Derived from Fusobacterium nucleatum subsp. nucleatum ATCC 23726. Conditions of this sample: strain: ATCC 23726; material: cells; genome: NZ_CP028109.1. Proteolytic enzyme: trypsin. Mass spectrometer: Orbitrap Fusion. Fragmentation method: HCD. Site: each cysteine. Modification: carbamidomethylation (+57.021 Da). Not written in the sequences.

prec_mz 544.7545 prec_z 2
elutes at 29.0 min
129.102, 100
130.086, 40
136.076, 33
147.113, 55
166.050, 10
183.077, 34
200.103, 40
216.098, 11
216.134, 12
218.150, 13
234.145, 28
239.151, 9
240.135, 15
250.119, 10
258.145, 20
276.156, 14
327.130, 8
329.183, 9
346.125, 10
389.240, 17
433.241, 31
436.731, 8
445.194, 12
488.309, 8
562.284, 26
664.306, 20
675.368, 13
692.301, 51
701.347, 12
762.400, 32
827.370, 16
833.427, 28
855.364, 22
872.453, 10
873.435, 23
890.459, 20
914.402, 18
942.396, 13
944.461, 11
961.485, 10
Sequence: NYREEYSK, 0.90
Modifications: none
Molecular formula: C47H69N13O17
Error: +0.9 ppm
Bond coverage: 3 of 7
Measured neutral mass: 1087.494 Da
Peak annotations: 147.113 is y(1) +K, 234.145 is y(2) +S, 692.301 is b(5), 855.364 is b(6) +Y, 942.396 is b(7) +S, 129.102 is y(1)-H2O, 130.086 is y(1)-NH3, 216.134 is y(2)-H2O, 250.119 is a(2), 664.306 is a(5), 827.370 is a(6), 914.402 is a(7), 136.076 is imm Y
Another precursor seems to contribute: AQQSLESQAK (2+, m/z 545.28): 200.103 is b(2), 218.150 is y(2), 433.241 is y(4), 562.284 is y(5), 675.368 is y(6), 762.400 is y(7), 890.459 is y(8)